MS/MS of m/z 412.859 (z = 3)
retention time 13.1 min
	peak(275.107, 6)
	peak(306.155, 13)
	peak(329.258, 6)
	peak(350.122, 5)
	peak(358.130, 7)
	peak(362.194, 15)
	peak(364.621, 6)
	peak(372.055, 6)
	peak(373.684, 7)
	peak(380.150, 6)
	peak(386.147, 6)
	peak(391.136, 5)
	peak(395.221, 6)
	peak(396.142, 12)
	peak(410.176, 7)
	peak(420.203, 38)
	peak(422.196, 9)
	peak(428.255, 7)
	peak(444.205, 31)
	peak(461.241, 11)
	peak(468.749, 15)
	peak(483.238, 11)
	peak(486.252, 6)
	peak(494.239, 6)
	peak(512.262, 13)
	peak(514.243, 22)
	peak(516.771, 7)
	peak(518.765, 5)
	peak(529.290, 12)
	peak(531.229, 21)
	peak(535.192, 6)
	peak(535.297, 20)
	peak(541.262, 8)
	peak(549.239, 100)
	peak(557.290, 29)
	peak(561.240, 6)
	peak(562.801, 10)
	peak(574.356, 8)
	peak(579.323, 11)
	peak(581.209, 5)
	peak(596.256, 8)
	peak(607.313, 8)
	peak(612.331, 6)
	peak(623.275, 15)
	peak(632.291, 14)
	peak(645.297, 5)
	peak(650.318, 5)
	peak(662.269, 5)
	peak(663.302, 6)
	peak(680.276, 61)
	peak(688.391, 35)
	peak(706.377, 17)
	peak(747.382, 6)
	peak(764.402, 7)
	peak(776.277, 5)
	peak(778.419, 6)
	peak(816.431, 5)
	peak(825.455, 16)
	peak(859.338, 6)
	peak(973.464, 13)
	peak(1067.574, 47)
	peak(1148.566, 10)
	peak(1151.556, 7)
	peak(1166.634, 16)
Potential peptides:
* AKEDIMENMR (high, 99%)
Modifications: none
Formula: C49H85N15O18S2
Monoisotopic mass: 1235.5638 Da
Intensity explained: 37%
Backbone bonds with an ion: 5 of 9
From protein: FAD/NAD(P)-binding domain-containing protein (PDIGIT_LOCUS13731, A0A9W4XWA4)
Protein positions: 449-458
Taxon: Periconia digitata
Observed mass: 1235.555 Da
Residues the ladder does not order: A1-D4, M9-R10
Peak annotations:
m/z 306.155: y2
m/z 420.203: y3
m/z 444.205: b4
m/z 486.252: KEDI internal
m/z 529.290: a5
m/z 531.229: y4-H2O
m/z 549.239: y4
m/z 557.290: b5
m/z 662.269: y5-H2O
m/z 680.276: y5
Likely interfering peptide: AVLEHNLVGASK, charge 3, m/z 413.23; its peaks: y7 688.391, y8 825.455, y10 1067.574, y11 1166.634

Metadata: Derived from Periconia digitata. Conditions of this sample: strain: Y3 (CNCM I-4278); material: mycelium. The protease used was trypsin. Source instrument: timsTOF Pro.